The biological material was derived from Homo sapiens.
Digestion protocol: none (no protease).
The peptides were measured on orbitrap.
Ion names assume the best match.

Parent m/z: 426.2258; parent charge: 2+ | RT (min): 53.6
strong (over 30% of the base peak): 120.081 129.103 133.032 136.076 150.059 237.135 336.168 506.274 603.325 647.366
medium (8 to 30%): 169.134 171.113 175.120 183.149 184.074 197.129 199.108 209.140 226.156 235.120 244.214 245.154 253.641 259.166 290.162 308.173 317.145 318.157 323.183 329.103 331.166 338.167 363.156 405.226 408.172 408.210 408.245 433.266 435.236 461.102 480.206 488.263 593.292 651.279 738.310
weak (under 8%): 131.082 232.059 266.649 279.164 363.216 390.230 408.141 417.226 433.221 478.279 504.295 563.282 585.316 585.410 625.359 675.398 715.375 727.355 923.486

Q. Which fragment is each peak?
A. 150.059 is y1, 171.113 is a2, 199.108 is b2, 253.641 is b5++, 308.173 is a3, 318.157 is b3-H2O, 336.168 is b3, 405.226 is internal PHVA, 417.226 is parent-H2O++, 435.236 is b4, 478.279 is a5, 488.263 is b5-H2O, 506.274 is b5, 585.316 is b6-H2O, 603.325 is b6

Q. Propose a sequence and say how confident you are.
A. TPHVAPVM - almost certain

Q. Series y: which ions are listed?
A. y1.

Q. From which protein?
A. GPI inositol-deacylase (PGAP1, Q75T13), residues 202 to 209.